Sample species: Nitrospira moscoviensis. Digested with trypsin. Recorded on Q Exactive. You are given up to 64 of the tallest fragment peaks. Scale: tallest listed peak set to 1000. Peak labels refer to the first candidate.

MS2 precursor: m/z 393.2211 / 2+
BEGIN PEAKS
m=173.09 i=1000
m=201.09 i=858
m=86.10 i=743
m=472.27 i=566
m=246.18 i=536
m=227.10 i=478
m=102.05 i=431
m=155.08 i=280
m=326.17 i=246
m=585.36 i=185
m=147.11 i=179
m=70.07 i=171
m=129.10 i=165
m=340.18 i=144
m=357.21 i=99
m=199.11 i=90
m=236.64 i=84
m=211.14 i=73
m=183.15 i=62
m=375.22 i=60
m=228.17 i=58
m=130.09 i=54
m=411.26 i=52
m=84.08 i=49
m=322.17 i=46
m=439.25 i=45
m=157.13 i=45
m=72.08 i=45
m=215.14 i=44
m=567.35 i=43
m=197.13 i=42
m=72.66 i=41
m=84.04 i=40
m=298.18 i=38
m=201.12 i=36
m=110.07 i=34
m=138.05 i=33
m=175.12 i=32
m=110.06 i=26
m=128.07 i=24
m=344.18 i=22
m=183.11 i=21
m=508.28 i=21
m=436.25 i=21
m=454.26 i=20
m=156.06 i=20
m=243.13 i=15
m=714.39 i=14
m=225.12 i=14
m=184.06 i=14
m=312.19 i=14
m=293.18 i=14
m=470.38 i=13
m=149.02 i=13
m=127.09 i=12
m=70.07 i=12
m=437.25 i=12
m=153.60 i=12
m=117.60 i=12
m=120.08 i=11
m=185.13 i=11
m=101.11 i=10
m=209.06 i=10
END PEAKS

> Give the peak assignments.
70.07 = imm P | 72.08 = imm V | 84.04 = imm E-H2O | 84.08 = imm K-NH3 | 86.10 = imm L/I | 101.11 = imm K | 102.05 = imm E | 129.10 = y1-H2O | 130.09 = y1-NH3 | 147.11 = y1 | 173.09 = a2 | 183.15 = int(LP-CO) | 199.11 = int(PE-CO) | 201.09 = b2 | 211.14 = int(LP) | 215.14 = int(EL-CO) | 225.12 = int(EL-H2O) | 227.10 = int(PE) | 228.17 = y2-H2O | 236.64 = y4++ | 243.13 = int(EL) | 246.18 = y2 | 293.18 = y5++ | 322.17 = int(ELP-H2O) | 326.17 = int(PEV) | 340.18 = int(ELP) | 357.21 = y3-H2O | 375.22 = y3 | 439.25 = int(LPEV) | 454.26 = y4-H2O | 472.27 = y4 | 567.35 = y5-H2O | 585.36 = y5 | 714.39 = y6

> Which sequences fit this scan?
AELPEVK
Estimated confidence: 99%

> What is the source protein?
Heat shock protein, Hsp20 family (NITMOv2_2089, A0A0K2GC20), residues 58 to 64.

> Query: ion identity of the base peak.
mz=173.09; ion=a2; description=the first 2 residues (AE), charge 1+, minus CO